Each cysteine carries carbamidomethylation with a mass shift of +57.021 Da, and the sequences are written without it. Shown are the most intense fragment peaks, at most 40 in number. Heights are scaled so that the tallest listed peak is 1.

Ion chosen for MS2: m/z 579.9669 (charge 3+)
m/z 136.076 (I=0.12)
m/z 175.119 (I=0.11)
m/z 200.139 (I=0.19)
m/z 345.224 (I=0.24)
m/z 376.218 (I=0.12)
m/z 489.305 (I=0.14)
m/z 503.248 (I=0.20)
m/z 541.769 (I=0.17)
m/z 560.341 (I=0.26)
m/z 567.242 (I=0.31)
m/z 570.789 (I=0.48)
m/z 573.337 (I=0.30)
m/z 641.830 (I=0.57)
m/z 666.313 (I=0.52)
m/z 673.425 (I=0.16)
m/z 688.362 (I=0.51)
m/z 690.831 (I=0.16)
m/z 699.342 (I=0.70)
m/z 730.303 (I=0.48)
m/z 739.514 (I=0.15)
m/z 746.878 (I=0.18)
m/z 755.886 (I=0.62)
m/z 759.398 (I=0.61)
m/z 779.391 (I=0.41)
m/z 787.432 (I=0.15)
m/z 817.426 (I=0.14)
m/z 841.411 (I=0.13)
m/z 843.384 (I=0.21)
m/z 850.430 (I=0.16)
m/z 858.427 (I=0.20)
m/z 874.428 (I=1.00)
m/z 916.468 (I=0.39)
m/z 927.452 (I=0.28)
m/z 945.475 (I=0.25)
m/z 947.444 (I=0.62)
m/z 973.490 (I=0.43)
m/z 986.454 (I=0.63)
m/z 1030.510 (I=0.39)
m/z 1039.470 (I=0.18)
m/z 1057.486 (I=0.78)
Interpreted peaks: 175.119 = y1 +R; 945.475 = y8; 541.769 = y9 2+ +H; 641.830 = y11 2+ +SL; 699.342 = y12 2+ +D; 755.886 = y13 2+ +I; 841.411 = y7-NH3; 927.452 = y8-H2O; 690.831 = y12-NH3 2+; 746.878 = y13-H2O 2+; 200.139 = a2
First choice: NLIDSLHSPESDVRR
Match confidence: 99%
Modifications: none
Precursor mass error: -1.0 ppm
Matched intensity: 25%
Stretches of unproven order: N1-L2, S5-L6, S8-R14

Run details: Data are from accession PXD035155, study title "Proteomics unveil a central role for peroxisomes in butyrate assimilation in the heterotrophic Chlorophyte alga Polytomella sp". The sample under study is from Polytomella sp. SAG 198.80. Recorded for this sample: strain: SAG 198.80; material: cells; medium: HAP medium with acetate (1 gC/L); time: exponential growth phase. Digestion of the proteins employed trypsin. Instrument of acquisition: Q Exactive HF.